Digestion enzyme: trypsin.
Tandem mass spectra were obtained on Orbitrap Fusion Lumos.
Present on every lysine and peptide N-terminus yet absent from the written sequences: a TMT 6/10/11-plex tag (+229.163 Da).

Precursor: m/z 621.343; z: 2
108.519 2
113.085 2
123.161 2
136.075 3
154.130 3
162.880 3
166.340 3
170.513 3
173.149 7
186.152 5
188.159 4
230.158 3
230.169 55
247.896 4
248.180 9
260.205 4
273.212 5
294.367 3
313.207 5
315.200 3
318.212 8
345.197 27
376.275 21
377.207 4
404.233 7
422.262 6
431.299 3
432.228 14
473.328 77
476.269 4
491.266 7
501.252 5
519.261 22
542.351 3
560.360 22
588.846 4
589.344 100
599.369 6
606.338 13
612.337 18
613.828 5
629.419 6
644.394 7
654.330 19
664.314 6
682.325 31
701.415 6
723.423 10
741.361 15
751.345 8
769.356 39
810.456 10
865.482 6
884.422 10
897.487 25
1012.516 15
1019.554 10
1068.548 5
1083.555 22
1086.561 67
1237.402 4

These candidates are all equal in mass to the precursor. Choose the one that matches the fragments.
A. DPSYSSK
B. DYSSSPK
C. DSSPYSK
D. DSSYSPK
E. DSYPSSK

D, i.e. DSSYSPK.

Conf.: almost certain, 99%
Annotation: 376.275 y1; 473.328 y2; 560.360 y3; 723.423 y4; 810.456 y5; 897.487 y6; 345.197 b1; 432.228 b2; 519.261 b3; 682.325 b4; 769.356 b5; 542.351 y3-H2O; 501.252 b3-H2O; 664.314 b4-H2O; 751.345 b5-H2O; 404.233 a2; 491.266 a3; 654.330 a4; 741.361 a5; 612.337 precursor-H2O(2+); 136.075 imm Y; 230.169 intact tag